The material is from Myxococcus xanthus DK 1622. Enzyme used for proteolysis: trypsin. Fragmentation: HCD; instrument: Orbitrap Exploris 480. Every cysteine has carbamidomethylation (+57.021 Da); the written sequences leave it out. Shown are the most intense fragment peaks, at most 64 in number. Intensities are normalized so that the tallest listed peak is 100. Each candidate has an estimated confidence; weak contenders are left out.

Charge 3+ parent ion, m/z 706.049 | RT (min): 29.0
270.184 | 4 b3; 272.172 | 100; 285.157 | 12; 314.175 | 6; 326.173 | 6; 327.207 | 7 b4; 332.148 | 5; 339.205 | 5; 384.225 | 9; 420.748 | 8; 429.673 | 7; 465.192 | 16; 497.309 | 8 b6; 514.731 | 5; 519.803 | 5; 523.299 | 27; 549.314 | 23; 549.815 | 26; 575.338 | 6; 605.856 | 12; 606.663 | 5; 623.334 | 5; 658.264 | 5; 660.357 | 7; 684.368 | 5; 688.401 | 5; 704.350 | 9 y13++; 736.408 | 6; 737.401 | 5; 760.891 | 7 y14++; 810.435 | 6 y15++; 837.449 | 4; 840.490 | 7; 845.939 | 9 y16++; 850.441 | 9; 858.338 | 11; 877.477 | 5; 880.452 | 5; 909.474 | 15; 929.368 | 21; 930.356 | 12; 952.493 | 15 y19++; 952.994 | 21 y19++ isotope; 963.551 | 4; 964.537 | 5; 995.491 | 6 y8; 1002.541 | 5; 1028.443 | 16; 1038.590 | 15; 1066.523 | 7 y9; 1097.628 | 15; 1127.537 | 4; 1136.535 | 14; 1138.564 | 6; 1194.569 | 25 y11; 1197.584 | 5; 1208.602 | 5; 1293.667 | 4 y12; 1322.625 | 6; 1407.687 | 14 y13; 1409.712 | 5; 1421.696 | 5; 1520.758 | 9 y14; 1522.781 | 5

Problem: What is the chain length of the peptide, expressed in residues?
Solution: A total of 21 residues.

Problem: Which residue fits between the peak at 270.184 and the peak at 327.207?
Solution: Gap of 57.023 observed, consistent with residue mass 57.021 for glycine (G).

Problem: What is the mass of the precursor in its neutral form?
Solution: 2115.125 Da = 3 × (m/z − 1.00728).

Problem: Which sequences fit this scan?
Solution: LVGGVAVINVGAATETEMKEK [almost certain]
Likely co-fragmented peptide: YGHDNAAEAVVVDAPLDTTWAHVDPR [z=4] - y2 272.172, y5 623.334, b6 658.264, b8 858.338, y7 880.452